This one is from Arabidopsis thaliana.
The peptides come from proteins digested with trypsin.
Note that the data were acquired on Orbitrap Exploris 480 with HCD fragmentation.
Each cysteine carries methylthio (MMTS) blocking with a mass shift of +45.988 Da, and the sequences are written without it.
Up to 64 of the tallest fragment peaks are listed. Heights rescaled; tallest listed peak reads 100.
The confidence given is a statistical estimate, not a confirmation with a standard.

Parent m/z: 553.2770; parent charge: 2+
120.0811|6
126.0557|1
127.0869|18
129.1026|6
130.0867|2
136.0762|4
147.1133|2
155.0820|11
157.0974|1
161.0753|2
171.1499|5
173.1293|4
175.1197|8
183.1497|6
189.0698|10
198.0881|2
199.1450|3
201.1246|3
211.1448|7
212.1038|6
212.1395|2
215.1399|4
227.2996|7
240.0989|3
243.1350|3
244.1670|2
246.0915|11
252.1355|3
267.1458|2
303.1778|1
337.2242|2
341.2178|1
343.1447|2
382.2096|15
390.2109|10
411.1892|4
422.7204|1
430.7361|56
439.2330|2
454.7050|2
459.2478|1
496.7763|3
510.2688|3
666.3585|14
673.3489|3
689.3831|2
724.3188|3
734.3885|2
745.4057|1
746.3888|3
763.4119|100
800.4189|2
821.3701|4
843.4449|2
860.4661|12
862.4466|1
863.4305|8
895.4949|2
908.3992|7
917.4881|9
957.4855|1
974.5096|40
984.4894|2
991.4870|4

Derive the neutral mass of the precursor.
With 1.00728 as the proton mass, (m/z − 1.00728) × 2 = 1104.539 Da.

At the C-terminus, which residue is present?
Arginine, written R.

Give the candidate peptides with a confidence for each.
MGGPPLYSQR
Estimated confidence: 99%

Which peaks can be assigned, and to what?
763.4119 [y6], 430.7361 [y7 2+], 974.5096 [y9], 127.0869 [int(GP-CO)], 382.2096 [y6 2+], 666.3585 [y5], 860.4661 [y7], 155.0820 [int(GP)], 246.0915 [b3], 390.2109 [y3], 189.0698 [b2], 917.4881 [y8], 175.1197 [y1], 211.1448 [int(PL)], 183.1497 [int(PL-CO)], 212.1038 [int(GGP)], 136.0762 [imm(Y)], 252.1355 [int(GPP)], 746.3888 [y6-NH3], 161.0753 [a2], 343.1447 [b4], 843.4449 [y7-NH3], 745.4057 [y6-H2O], 459.2478 [y8 2+], 957.4855 [y9-NH3], 303.1778 [y2]

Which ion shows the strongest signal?
m/z 763.4119 = y6; the last 6 residues (PLYSQR), charge 1+.

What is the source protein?
Two-on-two hemoglobin-3 (GLB3, Q67XG0), residues 79 to 88 (other genes whose proteins hold it: 1).

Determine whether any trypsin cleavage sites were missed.
The peptide contains none.

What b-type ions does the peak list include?
b2, b3 and b4.